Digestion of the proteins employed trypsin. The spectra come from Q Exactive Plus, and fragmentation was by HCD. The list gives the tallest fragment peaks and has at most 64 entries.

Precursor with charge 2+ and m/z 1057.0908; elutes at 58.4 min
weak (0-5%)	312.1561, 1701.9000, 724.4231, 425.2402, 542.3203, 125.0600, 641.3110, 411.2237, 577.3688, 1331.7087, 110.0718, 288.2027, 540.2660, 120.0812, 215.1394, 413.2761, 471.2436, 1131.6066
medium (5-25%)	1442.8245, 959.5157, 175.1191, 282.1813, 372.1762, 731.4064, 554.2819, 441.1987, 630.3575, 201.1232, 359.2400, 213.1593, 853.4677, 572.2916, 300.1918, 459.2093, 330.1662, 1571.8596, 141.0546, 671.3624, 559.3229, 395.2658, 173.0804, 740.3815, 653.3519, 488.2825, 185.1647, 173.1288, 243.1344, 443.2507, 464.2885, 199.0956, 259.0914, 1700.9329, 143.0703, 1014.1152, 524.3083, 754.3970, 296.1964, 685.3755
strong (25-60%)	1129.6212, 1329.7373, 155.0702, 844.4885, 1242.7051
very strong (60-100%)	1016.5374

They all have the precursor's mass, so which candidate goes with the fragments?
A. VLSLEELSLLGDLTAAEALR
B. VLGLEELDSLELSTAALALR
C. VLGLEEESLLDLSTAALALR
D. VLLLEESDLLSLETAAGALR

A.

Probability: 99%
Marked peaks: internal LS-CO (173.1288) | y1 (175.1191) | a2 (185.1647) | internal LS (201.1232) | b2 (213.1593) | internal LT (215.1394) | internal LE (243.1344) | internal EE (259.0914) | b3-H2O (282.1813) | y2 (288.2027) | b3 (300.1918) | internal SLE-H2O (312.1561) | internal SLE (330.1662) | y3 (359.2400) | internal LEE (372.1762) | b4-H2O (395.2658) | b4 (413.2761) | internal LSLE (443.2507) | internal SLEE (459.2093) | y4 (488.2825) | b5-H2O (524.3083) | b5 (542.3203) | y5 (559.3229) | y6 (630.3575) | b6-H2O (653.3519) | b6 (671.3624) | y7 (731.4064) | y8 (844.4885) | b8-H2O (853.4677) | y9 (959.5157) | y10 (1016.5374) | y11 (1129.6212) | y12 (1242.7051) | y13 (1329.7373) | y14 (1442.8245) | y15 (1571.8596)